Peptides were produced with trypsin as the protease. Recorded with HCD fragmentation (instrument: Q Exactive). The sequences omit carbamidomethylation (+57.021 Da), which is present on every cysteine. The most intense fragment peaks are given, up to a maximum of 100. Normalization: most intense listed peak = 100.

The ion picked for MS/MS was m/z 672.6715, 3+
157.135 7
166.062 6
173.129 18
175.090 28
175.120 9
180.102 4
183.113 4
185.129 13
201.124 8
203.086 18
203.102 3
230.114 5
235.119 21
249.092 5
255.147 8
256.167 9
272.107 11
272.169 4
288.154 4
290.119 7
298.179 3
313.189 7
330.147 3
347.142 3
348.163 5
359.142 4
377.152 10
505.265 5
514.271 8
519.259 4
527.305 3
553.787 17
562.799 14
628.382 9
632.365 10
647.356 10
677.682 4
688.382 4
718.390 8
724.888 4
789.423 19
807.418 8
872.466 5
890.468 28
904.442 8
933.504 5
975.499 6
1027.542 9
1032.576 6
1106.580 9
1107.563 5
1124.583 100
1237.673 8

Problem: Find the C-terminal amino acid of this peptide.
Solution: Arginine, written R.

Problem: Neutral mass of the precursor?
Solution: 2014.993 Da, i.e. (m/z − 1.00728) × 3.

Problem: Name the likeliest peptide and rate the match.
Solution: MASLM[Oxidation]TQIPHTAAGQTVSR 0.99

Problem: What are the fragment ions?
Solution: y1 +R = 175.12 | y6 = 647.36 | y7 +A = 718.39 | y8 +A = 789.42 | y9 +T = 890.47 | y10 +H = 1027.54 | y10 2+ = 514.27 | y11 +P = 1124.58 | y11 2+ = 562.80 | y12 +I = 1237.67 | y15 2+ +M[Oxidation]TQ = 807.42 | b2 +MA = 203.09 | b3 +S = 290.12 | y9-H2O = 872.47 | y10-H2O 2+ = 505.27 | y11-H2O = 1106.58 | y11-NH3 = 1107.56 | y11-H2O 2+ = 553.79 | y14-H2O 2+ = 724.89 | b3-H2O = 272.11 | a2 = 175.09 | internal SL-CO = 173.13 | internal SL-H2O = 183.11 | internal SL = 201.12 | internal TQ = 230.11 | internal PH = 235.12 | internal M[Oxidation]T = 249.09 | internal SLM[Oxidation] = 348.16 | internal M[Oxidation]TQ-H2O = 359.14 | internal M[Oxidation]TQ = 377.15

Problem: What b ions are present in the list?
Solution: b2 and b3.

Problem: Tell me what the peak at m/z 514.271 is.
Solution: Assignment for m/z 514.271: y10 2+, i.e. the last 10 residues (HTAAGQTVSR), charge 2+.

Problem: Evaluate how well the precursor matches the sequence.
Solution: The m/z should be 672.6716 in theory, so the error is -0.1 ppm.